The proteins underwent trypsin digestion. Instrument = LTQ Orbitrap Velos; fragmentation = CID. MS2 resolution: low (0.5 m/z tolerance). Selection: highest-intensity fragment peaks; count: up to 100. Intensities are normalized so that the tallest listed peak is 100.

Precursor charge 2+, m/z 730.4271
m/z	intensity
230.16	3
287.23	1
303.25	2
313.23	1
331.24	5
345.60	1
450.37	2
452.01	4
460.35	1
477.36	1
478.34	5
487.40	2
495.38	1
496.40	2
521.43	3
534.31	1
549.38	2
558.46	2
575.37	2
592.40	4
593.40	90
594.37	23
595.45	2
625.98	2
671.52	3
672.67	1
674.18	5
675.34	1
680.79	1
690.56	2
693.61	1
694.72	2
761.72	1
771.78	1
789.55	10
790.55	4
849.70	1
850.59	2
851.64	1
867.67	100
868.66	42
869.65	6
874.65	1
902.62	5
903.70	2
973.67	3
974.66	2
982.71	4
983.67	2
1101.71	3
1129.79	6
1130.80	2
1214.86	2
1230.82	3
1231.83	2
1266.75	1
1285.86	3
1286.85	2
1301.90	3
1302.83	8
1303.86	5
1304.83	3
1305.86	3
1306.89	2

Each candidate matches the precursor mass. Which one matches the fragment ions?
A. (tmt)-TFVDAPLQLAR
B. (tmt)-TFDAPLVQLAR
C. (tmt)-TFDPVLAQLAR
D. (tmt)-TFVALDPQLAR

(tmt)-TFDPVLAQLAR, option C. Matched fragment ions of the b and y series: 9 for A, 13 for B, 16 for C and 10 for D.

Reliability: 0.99
What each peak is: 331.24 -> b(1)+, 450.37 -> a(2)+, 478.34 -> b(2)+, 487.40 -> y(4)+, 558.46 -> y(5)+, 575.37 -> b(3)-H2O+, 593.40 -> b(3)+, 594.37 -> b(3)+ isotope, 671.52 -> y(6)+, 672.67 -> y(6)+ isotope, 690.56 -> b(4)+, 789.55 -> b(5)+, 790.55 -> b(5)+ isotope, 850.59 -> y(8)-NH3+, 851.64 -> y(8)-NH3+ isotope, 867.67 -> y(8)+, 868.66 -> y(8)+ isotope, 902.62 -> b(6)+, 903.70 -> b(6)+ isotope, 973.67 -> b(7)+, 974.66 -> b(7)+ isotope, 982.71 -> y(9)+, 983.67 -> y(9)+ isotope, 1101.71 -> b(8)+, 1129.79 -> y(10)+, 1130.80 -> y(10)+ isotope, 1285.86 -> b(10)+, 1286.85 -> b(10)+ isotope